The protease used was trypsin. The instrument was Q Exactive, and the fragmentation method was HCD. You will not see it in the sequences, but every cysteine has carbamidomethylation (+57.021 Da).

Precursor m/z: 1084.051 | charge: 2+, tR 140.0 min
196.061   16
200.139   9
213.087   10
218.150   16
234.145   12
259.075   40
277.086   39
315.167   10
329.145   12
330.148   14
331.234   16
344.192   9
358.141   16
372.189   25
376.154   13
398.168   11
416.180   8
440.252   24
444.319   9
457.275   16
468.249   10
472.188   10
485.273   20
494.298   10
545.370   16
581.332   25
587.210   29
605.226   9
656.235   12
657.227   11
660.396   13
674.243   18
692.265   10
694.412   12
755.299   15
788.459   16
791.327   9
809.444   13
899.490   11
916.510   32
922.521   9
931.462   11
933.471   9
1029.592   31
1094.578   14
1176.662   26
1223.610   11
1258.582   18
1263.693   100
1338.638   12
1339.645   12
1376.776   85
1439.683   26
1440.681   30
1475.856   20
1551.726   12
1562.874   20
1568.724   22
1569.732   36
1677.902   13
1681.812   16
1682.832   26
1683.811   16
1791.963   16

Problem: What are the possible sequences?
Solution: EM[Oxidation]VNDSVISFIQQDTLLAK
Chance of being right: 99%

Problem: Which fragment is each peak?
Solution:
ion	m/z
y2	218.150
y3	331.234
y4	444.319
y5	545.370
y6	660.396
y7	788.459
y8	916.510
y9	1029.592
y10	1176.662
y11	1263.693
y12	1376.776
y13	1475.856
y14	1562.874
y15	1677.902
y16	1791.963
b2	277.086
b3	376.154
b5	605.226
b6	692.265
b7	791.327
y2-H2O	200.139
y8-NH3	899.490
b2-CH4SO	213.087
b2-H2O	259.075
b3-H2O	358.141
b4-H2O	472.188
b5-H2O	587.210
b6-H2O	674.243
int VND	329.145
int VNDS	416.180

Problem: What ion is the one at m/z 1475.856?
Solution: Assignment for m/z 1475.856: y13, i.e. the last 13 residues (VISFIQQDTLLAK), charge 1+.

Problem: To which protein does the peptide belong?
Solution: Phosphate-specific transport system accessory protein PhoU homolog (phoU, O67053), residues 126 to 144.